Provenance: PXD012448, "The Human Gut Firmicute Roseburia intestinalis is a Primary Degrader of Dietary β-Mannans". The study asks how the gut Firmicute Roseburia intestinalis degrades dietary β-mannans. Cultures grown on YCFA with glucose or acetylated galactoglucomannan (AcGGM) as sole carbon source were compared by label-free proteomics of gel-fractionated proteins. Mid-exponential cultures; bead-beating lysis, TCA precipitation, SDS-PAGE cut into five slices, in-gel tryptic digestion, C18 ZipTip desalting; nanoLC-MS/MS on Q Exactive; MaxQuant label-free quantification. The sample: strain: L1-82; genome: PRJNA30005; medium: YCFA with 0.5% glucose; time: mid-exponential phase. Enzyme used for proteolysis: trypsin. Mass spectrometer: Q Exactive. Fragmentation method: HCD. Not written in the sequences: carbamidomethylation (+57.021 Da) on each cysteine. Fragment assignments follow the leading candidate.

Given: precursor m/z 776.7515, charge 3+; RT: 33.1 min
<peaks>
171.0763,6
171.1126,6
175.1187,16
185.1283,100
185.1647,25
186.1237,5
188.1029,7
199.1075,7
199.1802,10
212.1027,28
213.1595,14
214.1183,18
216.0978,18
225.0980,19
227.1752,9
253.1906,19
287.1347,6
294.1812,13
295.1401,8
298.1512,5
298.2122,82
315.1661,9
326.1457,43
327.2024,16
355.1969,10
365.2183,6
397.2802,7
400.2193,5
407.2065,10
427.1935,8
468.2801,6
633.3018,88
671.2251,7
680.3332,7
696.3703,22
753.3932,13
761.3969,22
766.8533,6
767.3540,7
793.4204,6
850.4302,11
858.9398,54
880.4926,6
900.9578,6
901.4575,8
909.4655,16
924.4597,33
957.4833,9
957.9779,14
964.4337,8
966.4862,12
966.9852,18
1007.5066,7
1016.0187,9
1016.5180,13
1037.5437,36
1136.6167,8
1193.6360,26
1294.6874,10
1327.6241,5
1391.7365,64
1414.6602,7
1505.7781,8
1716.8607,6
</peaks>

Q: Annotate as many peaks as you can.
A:
175.12 → y1 +R
407.21 → y3 +TM
633.30 → y5 +PE
761.40 → y6 +K
924.46 → y7 +Y
1037.54 → y8 +I
1136.62 → y9 +V
1193.64 → y10 +G
1294.69 → y11 +T
1391.74 → y12 +P
696.37 → y12^2+
1505.78 → y13 +N
753.39 → y13^2+
1716.86 → y15 +PN
858.94 → y15^2+
909.47 → y16^2+ +T
966.49 → y17^2+ +N
1016.02 → y18^2+ +V
185.13 → b2 +AL
298.21 → b3 +I
397.28 → b4 +V
850.43 → y15-17^2+
900.96 → y16-17^2+
957.48 → y17-18^2+
957.98 → y17-17^2+
1007.51 → y18-17^2+
171.11 → internal TP-28
185.16 → internal IV-28
186.12 → internal VN-28
188.10 → internal NT-28
199.11 → internal TP
199.18 → internal LI-28
212.10 → internal PN
213.16 → internal IV
214.12 → internal VN
216.10 → internal NT
227.18 → internal LI
315.17 → internal VNT
326.15 → internal PNN
327.20 → internal IVN
355.20 → internal KPE
427.19 → internal NTPN
468.28 → internal PTGVI
901.46 → y16-17^2+ M+1
966.99 → y17^2+ M+1
1016.52 → y18^2+ M+1

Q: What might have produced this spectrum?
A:
- ALIVNTPNNPTGVIYKPETMR, probability 99%

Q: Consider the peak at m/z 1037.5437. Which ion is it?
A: The peak at m/z 1037.5437 comes from y8, that is, the last 8 residues (IYKPETMR), charge 1+.

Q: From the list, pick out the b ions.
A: b2, b3 and b4.